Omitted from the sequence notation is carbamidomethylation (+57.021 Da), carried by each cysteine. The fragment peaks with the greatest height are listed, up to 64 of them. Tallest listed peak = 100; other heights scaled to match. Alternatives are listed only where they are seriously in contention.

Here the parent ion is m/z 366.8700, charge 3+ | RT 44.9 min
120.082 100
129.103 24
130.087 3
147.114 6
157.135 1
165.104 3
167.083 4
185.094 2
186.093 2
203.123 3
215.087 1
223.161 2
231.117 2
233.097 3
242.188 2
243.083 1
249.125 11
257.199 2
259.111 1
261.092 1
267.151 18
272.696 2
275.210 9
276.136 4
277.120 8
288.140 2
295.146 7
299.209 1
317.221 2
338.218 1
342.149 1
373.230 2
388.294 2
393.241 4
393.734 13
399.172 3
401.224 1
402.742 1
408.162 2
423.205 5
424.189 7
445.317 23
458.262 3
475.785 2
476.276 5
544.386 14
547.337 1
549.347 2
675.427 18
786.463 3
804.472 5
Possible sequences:
1. FFQ[Deamidated]MVGLKK, probability 0.90
Mods: deamidation on Q3
Theoretical neutral mass: 1097.5943 Da
Protein: Parvalbumin alpha (PVALB, P20472)
What each peak is:
147.114 → y1
275.210 → y2
388.294 → y3
445.317 → y4
223.161 → y4²⁺
544.386 → y5
272.696 → y5²⁺
675.427 → y6
338.218 → y6²⁺
804.472 → y7
402.742 → y7²⁺
476.276 → y8²⁺
295.146 → b2
424.189 → b3
129.103 → y1-H2O
130.087 → y1-NH3
257.199 → y2-H2O
267.151 → a2
203.123 → internal MV-CO
231.117 → internal MV
233.097 → internal Q[Deamidated]M-CO
242.188 → internal LK
249.125 → internal FQ[Deamidated]-CO
261.092 → internal Q[Deamidated]M
277.120 → internal FQ[Deamidated]
288.140 → internal MVG
299.209 → internal GLK
401.224 → internal MVGL
408.162 → internal FQ[Deamidated]M
120.082 → Imm-F

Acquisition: The sample originates from Homo sapiens. Protein cleavage by trypsin. Method used for fragmentation: HCD.